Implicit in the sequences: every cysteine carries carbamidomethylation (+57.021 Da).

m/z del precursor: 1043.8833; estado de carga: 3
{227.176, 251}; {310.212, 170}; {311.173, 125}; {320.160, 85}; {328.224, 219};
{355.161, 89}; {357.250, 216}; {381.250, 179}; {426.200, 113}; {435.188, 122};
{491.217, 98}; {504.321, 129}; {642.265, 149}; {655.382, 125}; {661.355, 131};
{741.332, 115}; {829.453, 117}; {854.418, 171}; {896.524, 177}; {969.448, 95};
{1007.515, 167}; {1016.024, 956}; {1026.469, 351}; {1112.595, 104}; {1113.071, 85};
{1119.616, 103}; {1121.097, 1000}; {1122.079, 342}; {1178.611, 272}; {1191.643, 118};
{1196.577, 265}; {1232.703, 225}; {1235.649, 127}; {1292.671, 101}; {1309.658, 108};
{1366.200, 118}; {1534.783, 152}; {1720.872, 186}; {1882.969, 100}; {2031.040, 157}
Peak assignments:
227.176  b2
310.212  b3-18
311.173  internal-PNV
320.160  internal-TAF
328.224  b3
357.250  y3
381.250  b4-18
435.188  internal-TAFD
491.217  internal-FDLD
504.321  y4
661.355  b6
1007.515  y18-17^2
1016.024  y18^2
1112.595  y20-17^2
1121.097  y20^2
1178.611  y21^2
1191.643  y10
1292.671  y23^2
1366.200  y24^2
1534.783  y13
1720.872  y15
2031.040  y18
Sequences that fit:
#1 LLTAFDLDPLPNVSVDDITNNTEKFPIK: probable, 90%
Chemical formula: C142H225N33O46; Monoisotopic mass: 3128.6281 Da; Precursor mass error: -0.0 ppm; Intensity explained: 64%; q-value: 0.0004; Source protein: Uncharacterized protein (PSYICH_LOCUS10808, A0A9P0GJ84); Position in protein: 19-46; Stretches of unproven order: P9-L10, P11-V13, S14-V15, D16-I18, T19-K24, P26-K28

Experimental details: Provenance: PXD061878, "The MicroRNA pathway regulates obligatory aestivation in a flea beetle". Material from Psylliodes chrysocephalus was analysed. Sample conditions: material: whole body, adult females (pool of 4). The proteins underwent trypsin digestion. Run on Q Exactive, fragmented with HCD.